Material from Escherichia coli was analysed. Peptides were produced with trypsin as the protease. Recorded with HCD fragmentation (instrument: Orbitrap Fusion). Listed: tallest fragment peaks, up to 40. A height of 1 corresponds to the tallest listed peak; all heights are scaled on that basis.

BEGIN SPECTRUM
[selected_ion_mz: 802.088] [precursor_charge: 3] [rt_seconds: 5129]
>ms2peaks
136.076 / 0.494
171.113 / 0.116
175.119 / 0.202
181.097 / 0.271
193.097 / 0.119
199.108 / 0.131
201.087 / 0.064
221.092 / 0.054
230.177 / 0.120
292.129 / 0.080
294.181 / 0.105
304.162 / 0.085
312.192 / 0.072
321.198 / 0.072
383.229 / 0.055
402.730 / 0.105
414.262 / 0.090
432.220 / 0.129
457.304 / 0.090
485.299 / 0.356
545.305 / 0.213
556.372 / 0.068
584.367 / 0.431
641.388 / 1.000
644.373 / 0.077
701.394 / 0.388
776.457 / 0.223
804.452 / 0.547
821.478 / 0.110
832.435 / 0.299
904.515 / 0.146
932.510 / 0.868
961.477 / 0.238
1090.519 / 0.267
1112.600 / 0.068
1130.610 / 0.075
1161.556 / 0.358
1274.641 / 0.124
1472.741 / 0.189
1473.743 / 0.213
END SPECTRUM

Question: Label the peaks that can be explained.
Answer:
m/z 136.076: immonium Y
m/z 171.113: AV internal
m/z 175.119: y(1)
m/z 181.097: PT-H2O internal
m/z 193.097: GY-CO internal
m/z 199.108: PT internal
m/z 201.087: AE internal
m/z 221.092: GY internal
m/z 292.129: YQ internal
m/z 294.181: PTL-H2O internal
m/z 304.162: y(2)
m/z 312.192: PTL internal
m/z 383.229: PTLA internal
m/z 432.220: y(3)
m/z 545.305: y(4)
m/z 641.388: b(5)
m/z 644.373: y(5)
m/z 701.394: y(6)
m/z 804.452: b(6)
m/z 832.435: y(7)
m/z 904.515: a(7)
m/z 932.510: b(7)
m/z 961.477: y(8)
m/z 1090.519: y(9)
m/z 1112.600: b(9)-H2O
m/z 1130.610: b(9)
m/z 1161.556: y(10)
m/z 1274.641: y(11)
m/z 1472.741: y(13)
m/z 1473.743: y(13) 13C

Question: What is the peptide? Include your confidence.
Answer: (+229.16)-PSAVGYQPTLAEEMGVLQER - 99%

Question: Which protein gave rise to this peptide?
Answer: ATP synthase subunit beta (atpD, P0ABB6), residues 263 to 282.

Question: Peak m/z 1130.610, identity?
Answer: m/z 1130.610 = b(9); the first 9 residues (PSAVGYQPT), charge 1+.

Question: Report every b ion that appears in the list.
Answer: b5, b6, b7 and b9.

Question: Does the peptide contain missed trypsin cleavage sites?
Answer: Zero missed sites.